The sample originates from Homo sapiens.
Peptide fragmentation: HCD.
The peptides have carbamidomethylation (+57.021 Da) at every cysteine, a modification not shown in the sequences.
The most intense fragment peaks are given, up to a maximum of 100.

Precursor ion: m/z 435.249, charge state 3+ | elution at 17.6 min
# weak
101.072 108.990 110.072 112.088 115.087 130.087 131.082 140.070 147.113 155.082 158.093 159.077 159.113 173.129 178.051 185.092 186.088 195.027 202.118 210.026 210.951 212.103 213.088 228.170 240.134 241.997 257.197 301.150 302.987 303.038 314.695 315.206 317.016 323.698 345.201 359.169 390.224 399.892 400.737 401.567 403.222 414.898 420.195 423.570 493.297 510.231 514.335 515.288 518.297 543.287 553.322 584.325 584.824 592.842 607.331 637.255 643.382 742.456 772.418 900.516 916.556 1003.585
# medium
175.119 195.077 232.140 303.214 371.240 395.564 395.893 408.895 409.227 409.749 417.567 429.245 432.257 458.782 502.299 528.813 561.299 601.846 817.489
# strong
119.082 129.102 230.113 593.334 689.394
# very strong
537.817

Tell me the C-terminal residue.
Arginine (R)

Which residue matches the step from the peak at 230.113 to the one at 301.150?
The gap amounts to 71.037; the matching residue is alanine (A) at residue mass 71.037.

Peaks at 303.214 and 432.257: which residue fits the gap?
Taking the difference yields 129.043, in agreement with glutamate (E), residue mass 129.043.

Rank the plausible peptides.
#1 TQASVKKEEKR | near certain, 99%

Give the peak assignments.
101.072 is immonium Q, 112.088 is immonium R-NH3, 131.082 is internal AS-CO, 158.093 is y1-NH3, 159.077 is internal AS, 175.119 is y1, 202.118 is a2, 212.103 is b2-H2O, 213.088 is b2-NH3, 228.170 is internal VK, 230.113 is b2, 257.197 is internal KK, 301.150 is b3, 303.214 is y2, 345.201 is y5++, 400.737 is y6-NH3++, 401.567 is y10+++, 429.245 is p-H2O+++, 432.257 is y3, 458.782 is y7++, 493.297 is y8-H2O++, 502.299 is y8++, 528.813 is y9-H2O++, 537.817 is y9++, 543.287 is y4-H2O, 561.299 is y4, 592.842 is y10-H2O++, 593.334 is y10-NH3++, 601.846 is y10++, 689.394 is y5, 817.489 is y6, 916.556 is y7, 1003.585 is y8